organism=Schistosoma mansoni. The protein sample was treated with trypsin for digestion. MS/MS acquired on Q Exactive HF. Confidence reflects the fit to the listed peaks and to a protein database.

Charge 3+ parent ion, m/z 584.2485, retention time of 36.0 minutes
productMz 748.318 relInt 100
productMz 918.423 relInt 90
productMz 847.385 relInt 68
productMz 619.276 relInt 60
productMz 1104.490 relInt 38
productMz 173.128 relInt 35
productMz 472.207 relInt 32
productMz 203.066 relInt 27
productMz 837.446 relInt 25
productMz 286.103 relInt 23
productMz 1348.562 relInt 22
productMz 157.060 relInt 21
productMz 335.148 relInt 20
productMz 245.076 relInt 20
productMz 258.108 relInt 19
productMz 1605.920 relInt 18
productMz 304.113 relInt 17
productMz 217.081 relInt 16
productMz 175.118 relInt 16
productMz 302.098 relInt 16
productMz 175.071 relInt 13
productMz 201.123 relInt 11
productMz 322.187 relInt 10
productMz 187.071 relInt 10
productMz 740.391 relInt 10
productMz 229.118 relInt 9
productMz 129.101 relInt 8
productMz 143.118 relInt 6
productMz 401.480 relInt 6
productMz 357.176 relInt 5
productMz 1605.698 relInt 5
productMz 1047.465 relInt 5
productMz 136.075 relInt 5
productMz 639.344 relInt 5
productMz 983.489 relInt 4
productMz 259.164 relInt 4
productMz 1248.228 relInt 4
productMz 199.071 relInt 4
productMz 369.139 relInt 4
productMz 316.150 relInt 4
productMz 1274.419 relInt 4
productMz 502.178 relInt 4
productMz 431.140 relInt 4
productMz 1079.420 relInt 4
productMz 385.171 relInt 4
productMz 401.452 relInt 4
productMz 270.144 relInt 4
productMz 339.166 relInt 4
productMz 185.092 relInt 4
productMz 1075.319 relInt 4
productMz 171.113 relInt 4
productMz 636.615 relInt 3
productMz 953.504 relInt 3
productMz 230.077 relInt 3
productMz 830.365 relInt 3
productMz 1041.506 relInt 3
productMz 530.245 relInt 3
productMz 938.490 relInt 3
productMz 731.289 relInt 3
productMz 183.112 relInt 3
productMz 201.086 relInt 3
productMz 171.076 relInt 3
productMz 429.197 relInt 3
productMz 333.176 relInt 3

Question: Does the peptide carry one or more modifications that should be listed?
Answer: Yes. Mods: carbamidomethylation on C14.

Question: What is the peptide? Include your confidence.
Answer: SDTVDEGEAVEFHC[Carbamidomethyl]R (99%)

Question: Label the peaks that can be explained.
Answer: int. AV-CO (143.12); int. AV (171.11); int. TV-CO (173.13); a2 (175.07); y1 (175.12); int. TV-H2O (183.11); int. EG (187.07); int. DT-H2O (199.07); int. EA (201.09); int. TV (201.12); b2 (203.07); int. DT (217.08); int. DE (245.08); int. GEA (258.11); b3-H2O (286.10); int. DEG (302.10); b3 (304.11); int. DTV (316.15); y2 (335.15); int. GEAV (357.18); b4-H2O (385.17); int. EAVE (429.20); int. DEGE (431.14); y3 (472.21); y4 (619.28); y5-NH3 (731.29); y5 (748.32); y6-NH3 (830.37); y6 (847.39); y7 (918.42); y8 (1047.47); y9 (1104.49); y11 (1348.56)
Probable second peptide in the scan: IDTPTTTVYR/2 at m/z 583.81, with b2 (229.12); y5 (639.34); y6 (740.39); y7 (837.45); y8 (938.49)